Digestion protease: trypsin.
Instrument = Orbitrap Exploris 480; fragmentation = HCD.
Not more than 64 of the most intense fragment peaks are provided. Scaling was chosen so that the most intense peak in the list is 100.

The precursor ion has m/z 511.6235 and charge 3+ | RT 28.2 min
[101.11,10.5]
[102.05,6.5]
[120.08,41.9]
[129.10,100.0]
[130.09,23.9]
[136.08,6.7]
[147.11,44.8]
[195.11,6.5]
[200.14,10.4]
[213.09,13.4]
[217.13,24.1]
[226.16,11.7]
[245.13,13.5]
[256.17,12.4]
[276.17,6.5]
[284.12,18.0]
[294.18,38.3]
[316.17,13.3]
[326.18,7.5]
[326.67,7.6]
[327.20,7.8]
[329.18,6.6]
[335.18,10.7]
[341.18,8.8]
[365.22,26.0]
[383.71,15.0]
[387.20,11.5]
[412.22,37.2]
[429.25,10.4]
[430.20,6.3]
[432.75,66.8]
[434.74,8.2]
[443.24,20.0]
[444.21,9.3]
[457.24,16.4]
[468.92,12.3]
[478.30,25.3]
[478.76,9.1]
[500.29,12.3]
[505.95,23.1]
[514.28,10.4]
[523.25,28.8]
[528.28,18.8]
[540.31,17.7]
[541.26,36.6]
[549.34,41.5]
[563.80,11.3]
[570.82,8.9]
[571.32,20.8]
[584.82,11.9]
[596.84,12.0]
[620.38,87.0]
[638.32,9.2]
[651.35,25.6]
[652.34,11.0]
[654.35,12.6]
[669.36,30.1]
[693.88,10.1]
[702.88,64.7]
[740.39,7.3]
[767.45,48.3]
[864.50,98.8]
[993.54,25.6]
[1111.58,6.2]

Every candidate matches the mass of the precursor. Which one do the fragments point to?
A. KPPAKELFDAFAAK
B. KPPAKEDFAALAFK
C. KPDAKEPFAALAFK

Candidate C, KPDAKEPFAALAFK. Per candidate, the matched b and y ions number 5 for A, 15 for B and 24 for C.

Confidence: 0.99
Assigned peaks:
  101.11 a1
  102.05 immonium E
  120.08 immonium F
  129.10 y1-18
  130.09 y1-17
  147.11 y1
  200.14 int(AK)
  213.09 int(PD)
  217.13 int(PF-28)
  226.16 b2
  245.13 int(PF)
  256.17 int(AAL)
  276.17 y2-18
  284.12 int(PDA)
  294.18 y2
  316.17 int(PFA)
  326.18 b6-18^2
  326.67 b6-17^2
  327.20 int(AALA)
  329.18 int(AKE)
  335.18 b6^2
  341.18 b3
  365.22 y3
  383.71 b7^2
  387.20 int(PFAA)
  412.22 b4
  432.75 y8^2
  444.21 int(DAKE)
  457.24 b8^2
  468.92 y13^3
  478.30 y4
  500.29 int(PFAAL)
  505.95 precursor-17^3
  528.28 b10^2
  540.31 b5
  541.26 int(PDAKE)
  549.34 y5
  571.32 int(PFAALA)
  584.82 b11^2
  596.84 y11^2
  620.38 y6
  638.32 int(PDAKEP)
  651.35 b6-18
  654.35 y12^2
  669.36 b6
  693.88 b13^2
  702.88 y13^2
  767.45 y7
  864.50 y8
  993.54 y9